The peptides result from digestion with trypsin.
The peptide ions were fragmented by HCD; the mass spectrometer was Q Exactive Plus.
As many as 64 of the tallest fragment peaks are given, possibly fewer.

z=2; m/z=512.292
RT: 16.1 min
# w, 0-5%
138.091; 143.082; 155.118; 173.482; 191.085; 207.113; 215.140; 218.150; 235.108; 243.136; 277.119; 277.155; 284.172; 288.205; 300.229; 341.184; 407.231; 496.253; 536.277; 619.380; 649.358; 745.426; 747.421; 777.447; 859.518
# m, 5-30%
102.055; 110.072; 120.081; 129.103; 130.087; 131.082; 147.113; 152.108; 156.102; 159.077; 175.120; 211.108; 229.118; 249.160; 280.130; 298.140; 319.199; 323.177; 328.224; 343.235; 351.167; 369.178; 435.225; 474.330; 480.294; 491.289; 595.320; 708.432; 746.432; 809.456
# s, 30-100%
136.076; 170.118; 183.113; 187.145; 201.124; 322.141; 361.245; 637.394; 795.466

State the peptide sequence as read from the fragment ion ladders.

The neutral mass is 1022.569 Da for the 2+ precursor at m/z 512.292.

y ladder as read from the C-terminus, with water plus a proton (19.018) as the base:
y1 147.113: +128.095 = K
y ion 361.245: +214.132 = a mass that would fit L/I + T
y ion 474.330: +113.085 = L/I
y ion 637.394: +163.064 = Y
y ion 708.432: +71.038 = A
y ion 795.466: +87.034 = S
Final y -> MH+: 228.11 = a mass that would fit D + L/I, or E + V, or M + P

These singly charged ions give only part of the sequence: [228.11]SAYL[214.132]K. L stands for leucine or isoleucine, which have the same mass.

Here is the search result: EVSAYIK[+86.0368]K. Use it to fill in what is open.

EV weighs 228.111, for the gap of 228.11.
K[+86.0368] weighs 214.132, for the gap of 214.132.
The peptide's calculated mass is 1022.565 Da.

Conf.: very likely, 90%
Ions assigned:
- a1, 102.06
- y1-18, 129.10
- y1-17, 130.09
- int SA-28, 131.08
- Y immonium, 136.08
- y1, 147.11
- int SA, 159.08
- a2, 201.12
- int AY-28, 207.11
- b2-18, 211.11
- b2, 229.12
- int AY, 235.11
- int YI-28, 249.16
- int YI, 277.16
- b3-18, 298.14
- int IK[+86.0368]-28, 300.23
- y4^2, 319.20
- int SAY, 322.14
- int IK[+86.0368], 328.22
- y2-18, 343.24
- y2, 361.25
- b4-18, 369.18
- int SAYI, 435.23
- y3, 474.33
- int YIK[+86.0368], 491.29
- y4-18, 619.38
- y4, 637.39
- y5, 708.43
- y6-18, 777.45
- y6, 795.47